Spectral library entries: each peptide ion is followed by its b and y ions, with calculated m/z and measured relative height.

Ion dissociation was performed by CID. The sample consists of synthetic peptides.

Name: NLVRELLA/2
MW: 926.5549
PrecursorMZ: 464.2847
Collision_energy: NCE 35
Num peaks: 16
203.139 310 y2
228.134 110 b2
242.156 10 b4(2+)
306.677 10 b5(2+)
316.223 30 y3
327.203 80 b3
350.721 70 y6(2+)
363.219 120 b6(2+)
407.263 110 y7(2+)
419.761 999 b7(2+)
601.367 100 y5
612.346 30 b5
700.435 350 y6
725.430 210 b6
813.519 30 y7
838.515 30 b7

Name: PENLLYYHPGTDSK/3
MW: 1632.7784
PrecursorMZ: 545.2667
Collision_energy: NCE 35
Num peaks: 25
227.103 90 b2
234.145 410 y2
302.650 20 y6(2+)
341.146 100 b3
371.180 110 y7(2+)
452.712 60 y8(2+)
454.230 90 b4
507.241 40 y5
515.753 230 b8(2+)
534.243 110 y9(2+)
567.314 100 b5
590.785 130 y10(2+)
604.294 350 y6
647.327 70 y11(2+)
700.828 999 b12(2+)
704.349 460 y12(2+)
730.377 90 b6
741.353 40 y7
744.344 20 b13(2+)
768.870 140 y13(2+)
893.440 70 b7
904.416 40 y8
1030.499 70 b8
1067.479 30 y9
1180.563 10 y10

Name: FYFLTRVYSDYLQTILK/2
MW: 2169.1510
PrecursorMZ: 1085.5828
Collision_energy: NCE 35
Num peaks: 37
373.281 50 y3
458.207 50 b3
474.329 110 y4
589.306 30 b9(2+)
602.387 80 y5
622.332 20 y10(2+)
646.819 40 b10(2+)
671.866 30 y11(2+)
672.339 30 b5
715.471 90 y6
728.351 80 b11(2+)
749.917 20 y12(2+)
784.893 40 b12(2+)
800.441 50 y13(2+)
828.440 160 b6
848.922 70 b13(2+)
856.983 50 y14(2+)
878.535 639 y7
899.446 310 b14(2+)
927.509 270 b7
930.517 70 y15(2+)
955.988 80 b15(2+)
993.562 100 y8
1012.049 60 y16(2+)
1012.530 80 b16(2+)
1090.572 240 b8
1177.604 120 b9
1243.657 110 y10
1292.631 999 b10
1342.725 100 y11
1455.694 390 b11
1498.826 70 y12
1568.778 450 b12
1599.874 20 y13
1696.837 240 b13
1797.885 130 b14
1910.969 300 b15

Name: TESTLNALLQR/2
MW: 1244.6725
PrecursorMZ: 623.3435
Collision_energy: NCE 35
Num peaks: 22
175.119 10 y1
231.098 270 b2
300.695 40 y5(2+)
303.178 290 y2
318.130 70 b3
414.259 20 y7(2+)
416.262 779 y3
419.177 30 b4
508.298 240 y9(2+)
529.346 549 y4
532.261 180 b5
572.820 30 y10(2+)
600.383 410 y5
646.304 70 b6
714.426 999 y6
717.341 120 b7
827.510 320 y7
830.425 210 b8
928.557 210 y8
943.509 140 b9
1015.589 999 y9
1071.568 120 b10

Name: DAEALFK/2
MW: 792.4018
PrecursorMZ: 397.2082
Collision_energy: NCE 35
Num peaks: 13
147.113 60 y1
187.071 380 b2
294.181 180 y2
304.176 10 y5(2+)
316.114 120 b3
339.695 40 y6(2+)
387.151 120 b4
407.265 120 y3
478.302 460 y4
500.235 70 b5
607.345 999 y5
647.304 60 b6
678.382 10 y6

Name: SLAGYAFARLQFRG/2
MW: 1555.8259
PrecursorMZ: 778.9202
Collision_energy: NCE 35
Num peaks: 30
232.140 22 y2
272.160 34 b3
329.182 56 b4
379.209 90 y3
424.248 22 y7(2+)
469.248 22 b9(2+)
492.245 79 b5
497.783 56 y8(2+)
507.267 247 y4
525.790 34 b10(2+)
533.301 79 y9(2+)
563.282 56 b6
589.819 90 b11(2+)
614.833 180 y10(2+)
620.352 382 y5
643.344 123 y11(2+)
663.354 22 b12(2+)
678.862 314 y12(2+)
710.351 34 b7
735.404 180 y13(2+)
741.404 999 b13(2+)
781.388 11 b8
847.490 56 y7
937.489 281 b9
994.558 45 y8
1050.573 146 b10
1065.595 56 y9
1178.632 258 b11
1285.680 22 y11
1325.700 90 b12

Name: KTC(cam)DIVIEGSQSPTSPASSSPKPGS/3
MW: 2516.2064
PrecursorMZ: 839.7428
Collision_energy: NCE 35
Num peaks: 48
260.124 40 y3
309.649 10 b5(2+)
388.219 120 y4
415.726 30 b7(2+)
457.733 50 y10(2+)
480.247 20 b8(2+)
485.272 110 y5
501.249 40 y11(2+)
505.208 30 b4
552.274 30 b10(2+)
572.304 110 y6
600.299 270 y13(2+)
616.303 40 b11(2+)
618.292 80 b5
643.815 110 y14(2+)
659.336 190 y7
707.844 30 y15(2+)
708.345 30 b13(2+)
717.360 120 b6
746.368 110 y8
751.360 160 y16(2+)
758.869 370 b14(2+)
779.871 160 y17(2+)
802.385 420 b15(2+)
817.405 80 y9
830.444 999 b7
886.430 70 b17(2+)
900.934 40 y19(2+)
914.458 370 y10
929.946 50 b18(2+)
950.468 40 y20(2+)
959.487 160 b8
973.462 90 b19(2+)
1001.490 100 y11
1016.508 120 b9
1065.505 10 b21(2+)
1102.537 30 y12
1103.540 50 b10
1129.552 310 b22(2+)
1144.539 50 y23(2+)
1178.078 20 b23(2+)
1195.063 50 y24(2+)
1199.590 260 y13
1206.589 10 b24(2+)
1231.599 70 b11
1286.622 90 y14
1318.631 120 b12
1603.763 20 b15